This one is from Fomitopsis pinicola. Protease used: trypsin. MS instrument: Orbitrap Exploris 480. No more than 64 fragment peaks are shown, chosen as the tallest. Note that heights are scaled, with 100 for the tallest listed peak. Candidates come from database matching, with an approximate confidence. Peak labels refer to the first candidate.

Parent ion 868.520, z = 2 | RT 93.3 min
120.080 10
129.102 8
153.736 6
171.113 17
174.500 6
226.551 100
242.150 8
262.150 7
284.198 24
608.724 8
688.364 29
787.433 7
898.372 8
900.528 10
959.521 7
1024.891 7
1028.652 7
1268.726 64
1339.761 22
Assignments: 262.150 is y2+ +SR, 688.364 is y6+, 787.433 is y7+ +V, 1268.726 is y12+, 1339.761 is y13+ +A, 171.113 is b2+ +VA, 284.198 is b3+ +L
Best candidate: VALIAPTGLLVPTDLSR, high, 99%
Modified residues: none
Chemical formula: C79H138N20O23
Calculated monoisotopic mass: 1735.0244 Da
Explained intensity: 48%
Bond coverage: 7 of 16
Protein: AB hydrolase-1 domain-containing protein (FOMPIDRAFT_1036614, S8E782)
Position in protein: 178-194
Residues whose order the peaks leave open: V1-A2, P6-L10, P12-L15, S16-R17